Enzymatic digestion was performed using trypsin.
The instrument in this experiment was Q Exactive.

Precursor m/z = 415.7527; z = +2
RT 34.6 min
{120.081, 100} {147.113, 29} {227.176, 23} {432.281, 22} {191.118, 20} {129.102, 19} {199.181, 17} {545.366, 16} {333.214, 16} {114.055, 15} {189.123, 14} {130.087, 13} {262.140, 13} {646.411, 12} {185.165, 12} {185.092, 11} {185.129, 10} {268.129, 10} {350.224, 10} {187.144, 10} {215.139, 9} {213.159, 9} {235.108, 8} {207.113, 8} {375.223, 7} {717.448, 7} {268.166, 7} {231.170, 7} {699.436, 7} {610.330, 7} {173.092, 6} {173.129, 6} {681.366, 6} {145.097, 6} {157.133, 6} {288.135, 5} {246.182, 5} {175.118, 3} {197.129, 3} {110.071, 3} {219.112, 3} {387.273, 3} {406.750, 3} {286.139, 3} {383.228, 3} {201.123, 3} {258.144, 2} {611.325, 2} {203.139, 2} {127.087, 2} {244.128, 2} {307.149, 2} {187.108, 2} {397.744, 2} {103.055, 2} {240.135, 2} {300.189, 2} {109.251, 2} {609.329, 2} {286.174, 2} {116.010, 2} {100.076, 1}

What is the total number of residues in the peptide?
8 residues in total.

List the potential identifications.
[+42.0106]-AATIVSVK
ID confidence: confident, 99%
Not ruled out: none close

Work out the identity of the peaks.
114.055 b1 | 129.102 y1-H2O | 130.087 y1-NH3 | 147.113 y1 | 185.092 b2 | 246.182 y2 | 258.144 a3 | 268.129 b3-H2O | 268.166 int. ATI-H2O | 286.139 b3 | 286.174 int. ATI | 300.189 int. IVS | 333.214 y3 | 350.224 y7-H2O++ | 406.750 parent-H2O++ | 432.281 y4 | 545.366 y5 | 646.411 y6 | 699.436 y7-H2O | 717.448 y7

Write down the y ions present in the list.
y1, y2, y3, y4, y5, y6 and y7.

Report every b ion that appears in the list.
b1, b2 and b3.

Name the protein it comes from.
Enolase (ENO1, Q42971), residues 2 to 9; it is shared, with other genes numbering 2.